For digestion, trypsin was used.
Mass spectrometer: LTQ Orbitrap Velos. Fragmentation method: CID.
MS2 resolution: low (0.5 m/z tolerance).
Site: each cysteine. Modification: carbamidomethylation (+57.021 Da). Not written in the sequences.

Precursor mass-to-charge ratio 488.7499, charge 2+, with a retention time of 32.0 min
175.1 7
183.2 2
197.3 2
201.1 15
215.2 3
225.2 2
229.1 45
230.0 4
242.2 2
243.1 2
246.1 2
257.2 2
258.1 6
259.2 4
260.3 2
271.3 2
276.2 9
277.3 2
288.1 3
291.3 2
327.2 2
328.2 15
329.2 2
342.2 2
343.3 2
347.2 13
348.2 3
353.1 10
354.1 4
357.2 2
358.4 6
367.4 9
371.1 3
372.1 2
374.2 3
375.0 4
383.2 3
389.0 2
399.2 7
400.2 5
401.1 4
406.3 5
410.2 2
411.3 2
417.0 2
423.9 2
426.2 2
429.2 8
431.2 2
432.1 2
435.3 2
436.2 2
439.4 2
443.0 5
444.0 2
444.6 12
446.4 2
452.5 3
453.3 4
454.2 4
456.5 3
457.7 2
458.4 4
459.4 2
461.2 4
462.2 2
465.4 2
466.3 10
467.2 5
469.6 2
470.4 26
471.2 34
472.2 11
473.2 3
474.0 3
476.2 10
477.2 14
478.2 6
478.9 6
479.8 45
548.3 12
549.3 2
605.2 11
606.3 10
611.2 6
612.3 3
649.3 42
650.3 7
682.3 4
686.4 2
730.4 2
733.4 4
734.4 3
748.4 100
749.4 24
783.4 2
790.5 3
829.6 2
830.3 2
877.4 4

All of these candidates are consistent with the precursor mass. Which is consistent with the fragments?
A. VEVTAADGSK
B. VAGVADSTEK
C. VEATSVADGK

A (VEVTAADGSK).

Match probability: 0.99
Marked peaks: 291.3 y3 | 406.3 y4 | 477.2 y5 | 548.3 y6 | 649.3 y7 | 748.4 y8 | 877.4 y9 | 229.1 b2 | 328.2 b3 | 429.2 b4 | 730.4 y8-18 | 411.3 b4-18 | 201.1 a2 | 479.8 precursor-18^2 | 549.3 y6 isotope | 650.3 y7 isotope | 749.4 y8 isotope